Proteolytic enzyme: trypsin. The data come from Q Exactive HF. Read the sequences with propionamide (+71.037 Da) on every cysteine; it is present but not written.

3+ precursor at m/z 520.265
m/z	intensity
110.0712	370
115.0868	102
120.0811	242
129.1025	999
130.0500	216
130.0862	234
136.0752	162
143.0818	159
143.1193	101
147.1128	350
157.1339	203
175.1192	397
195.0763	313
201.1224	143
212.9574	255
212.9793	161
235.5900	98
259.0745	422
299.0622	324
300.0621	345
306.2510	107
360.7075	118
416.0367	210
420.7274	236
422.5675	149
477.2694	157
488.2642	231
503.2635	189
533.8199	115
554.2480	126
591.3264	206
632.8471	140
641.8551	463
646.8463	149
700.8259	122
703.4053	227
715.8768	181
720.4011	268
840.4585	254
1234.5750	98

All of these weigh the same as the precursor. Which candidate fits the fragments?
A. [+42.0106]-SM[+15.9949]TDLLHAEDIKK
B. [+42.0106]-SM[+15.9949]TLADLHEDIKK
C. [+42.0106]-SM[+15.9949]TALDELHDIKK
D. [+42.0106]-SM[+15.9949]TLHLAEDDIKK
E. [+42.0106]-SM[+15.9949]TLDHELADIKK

A

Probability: 99%
Matched peaks: y1 (147.1128), y6 (703.4053), y7 (840.4585), y7++ (420.7274), y8++ (477.2694), y9++ (533.8199), y10++ (591.3264), y11++ (641.8551), b1 (130.0500), y1-H2O (129.1025), y1-NH3 (130.0862), y11-H2O++ (632.8471), b2-H2O (259.0745), imm H (110.0712)